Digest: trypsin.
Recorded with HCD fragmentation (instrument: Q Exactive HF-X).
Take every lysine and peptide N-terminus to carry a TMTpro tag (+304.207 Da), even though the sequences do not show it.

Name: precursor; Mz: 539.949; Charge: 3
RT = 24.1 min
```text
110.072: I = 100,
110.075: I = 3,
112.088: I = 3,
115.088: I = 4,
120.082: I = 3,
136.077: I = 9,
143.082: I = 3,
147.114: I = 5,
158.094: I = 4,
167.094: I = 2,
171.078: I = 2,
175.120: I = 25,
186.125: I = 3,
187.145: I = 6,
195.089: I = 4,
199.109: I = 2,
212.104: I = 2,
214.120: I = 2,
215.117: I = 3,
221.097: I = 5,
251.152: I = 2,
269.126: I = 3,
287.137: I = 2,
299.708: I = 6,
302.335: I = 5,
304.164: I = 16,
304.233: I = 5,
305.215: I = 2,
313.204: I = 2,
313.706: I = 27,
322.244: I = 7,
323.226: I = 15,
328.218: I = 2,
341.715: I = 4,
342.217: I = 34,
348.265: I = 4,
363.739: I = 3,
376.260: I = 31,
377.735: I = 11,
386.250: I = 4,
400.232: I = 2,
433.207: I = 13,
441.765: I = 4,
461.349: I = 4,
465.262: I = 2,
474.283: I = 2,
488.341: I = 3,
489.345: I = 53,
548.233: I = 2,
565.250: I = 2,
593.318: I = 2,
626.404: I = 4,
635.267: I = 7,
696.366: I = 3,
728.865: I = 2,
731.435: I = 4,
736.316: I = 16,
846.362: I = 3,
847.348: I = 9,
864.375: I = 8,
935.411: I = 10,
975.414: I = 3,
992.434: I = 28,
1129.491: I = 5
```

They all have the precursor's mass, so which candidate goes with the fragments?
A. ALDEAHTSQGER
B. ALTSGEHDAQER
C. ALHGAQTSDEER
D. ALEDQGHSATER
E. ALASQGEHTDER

ALHGAQTSDEER (C). How many b and y ions does each candidate match? 5 for A, 5 for B, 18 for C, 5 for D and 5 for E.

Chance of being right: 0.99
Assigned peaks: 175.12 (y1 +R); 304.16 (y2 +E); 433.21 (y3 +E); 548.23 (y4 +D); 635.27 (y5 +S); 736.32 (y6 +T); 864.38 (y7 +Q); 935.41 (y8 +A); 992.43 (y9 +G); 1129.49 (y10 +H); 565.25 (y10^2); 376.26 (b1 +A); 489.35 (b2 +L); 626.40 (b3 +H); 313.71 (b3^2); 342.22 (b4^2 +G); 377.74 (b5^2 +A); 441.77 (b6^2 +Q); 593.32 (b9^2 +TSD); 158.09 (y1-17); 287.14 (y2-17); 846.36 (y7-18); 847.35 (y7-17); 975.41 (y9-17); 348.27 (a1); 461.35 (a2); 167.09 (internal HG-28); 195.09 (internal HG); 251.15 (internal LH); 110.07 (imm H); 112.09 (imm R-17); 305.22 (whole tag)